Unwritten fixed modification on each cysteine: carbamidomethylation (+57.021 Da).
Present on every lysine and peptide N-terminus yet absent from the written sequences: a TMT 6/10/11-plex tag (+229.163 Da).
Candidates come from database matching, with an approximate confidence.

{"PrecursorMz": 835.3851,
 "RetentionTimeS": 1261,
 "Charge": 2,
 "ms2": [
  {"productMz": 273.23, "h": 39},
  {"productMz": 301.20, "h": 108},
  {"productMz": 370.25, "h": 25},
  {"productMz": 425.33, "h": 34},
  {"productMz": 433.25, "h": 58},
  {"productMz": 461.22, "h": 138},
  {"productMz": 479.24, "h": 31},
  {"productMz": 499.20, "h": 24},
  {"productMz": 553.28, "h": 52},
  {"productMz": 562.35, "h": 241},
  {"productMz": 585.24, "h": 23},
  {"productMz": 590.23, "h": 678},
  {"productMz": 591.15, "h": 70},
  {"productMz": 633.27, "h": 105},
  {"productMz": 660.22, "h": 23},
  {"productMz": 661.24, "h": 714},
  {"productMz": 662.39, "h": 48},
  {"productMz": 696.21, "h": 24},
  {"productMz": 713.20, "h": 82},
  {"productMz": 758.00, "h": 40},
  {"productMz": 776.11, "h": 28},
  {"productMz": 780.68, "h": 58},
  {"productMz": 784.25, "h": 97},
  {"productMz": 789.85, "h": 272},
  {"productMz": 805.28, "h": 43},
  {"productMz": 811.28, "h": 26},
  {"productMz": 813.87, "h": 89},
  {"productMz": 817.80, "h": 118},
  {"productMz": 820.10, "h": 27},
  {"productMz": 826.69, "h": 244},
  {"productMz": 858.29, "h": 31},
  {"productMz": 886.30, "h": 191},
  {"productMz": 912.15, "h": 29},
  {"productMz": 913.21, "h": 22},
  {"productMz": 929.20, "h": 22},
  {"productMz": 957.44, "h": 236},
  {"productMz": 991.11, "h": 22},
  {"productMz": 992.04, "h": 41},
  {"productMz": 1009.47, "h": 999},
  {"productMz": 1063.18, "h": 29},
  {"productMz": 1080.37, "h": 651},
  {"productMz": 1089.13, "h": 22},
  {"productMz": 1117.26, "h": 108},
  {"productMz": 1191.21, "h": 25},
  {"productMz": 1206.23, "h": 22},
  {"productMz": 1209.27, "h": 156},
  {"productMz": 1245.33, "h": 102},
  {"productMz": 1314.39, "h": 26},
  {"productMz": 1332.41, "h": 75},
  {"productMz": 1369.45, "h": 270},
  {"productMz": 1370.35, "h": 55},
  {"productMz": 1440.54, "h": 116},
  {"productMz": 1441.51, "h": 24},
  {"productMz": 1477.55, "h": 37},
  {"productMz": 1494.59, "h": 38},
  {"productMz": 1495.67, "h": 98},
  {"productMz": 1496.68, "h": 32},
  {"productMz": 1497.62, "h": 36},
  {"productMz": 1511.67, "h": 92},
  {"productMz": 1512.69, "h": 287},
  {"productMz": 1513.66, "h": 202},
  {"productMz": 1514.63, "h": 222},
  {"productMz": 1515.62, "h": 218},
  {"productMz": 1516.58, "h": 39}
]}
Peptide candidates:
- ACEAPQACQSYR, probability 0.99
Mods: only the fixed ones
Molecular formula: C65[13C]4H109N20[15N]O23S2
Share of listed intensity explained: 69%
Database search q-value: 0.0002
Protein match: Thrombospondin type-1 domain-containing protein 7A (THSD7A, Q9UPZ6)
Location: 823-834
Residues the ladder does not order: none
Labelled peaks: a1+ 273.23, b1+ 301.20, y3+ 425.33, a2+ 433.25, b2+ 461.22, y4+ 553.28, a3+ 562.35, b3+ 590.23, b3+ M+1 591.15, a4+ 633.27, b4+ 661.24, b4+ M+1 662.39, y5-NH3+ 696.21, y5+ 713.20, y6+ 784.25, a6+ 858.29, b6+ 886.30, y7+ 912.15, b7+ 957.44, y8+ 1009.47, y9+ 1080.37, b8+ 1117.26, y10+ 1209.27, b9+ 1245.33, b10-H2O+ 1314.39, b10+ 1332.41, y11+ 1369.45, y11+ M+1 1370.35, b11-H2O+ 1477.55, b11+ 1495.67, b11+ M+1 1496.68

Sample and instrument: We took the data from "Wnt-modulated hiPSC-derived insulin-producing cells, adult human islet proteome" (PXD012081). Sample species: Homo sapiens. Sample conditions: run type: fraction series; material: hiPSC-derived pancreatic endocrine cells and adult pancreatic islets (mixed in TMT pool); extract: basic pH reversed-phase peptide fraction. Protease used: trypsin. How were the spectra acquired? On Orbitrap Fusion, using CID. Fragments were measured at unit resolution, so match them within 0.5 m/z.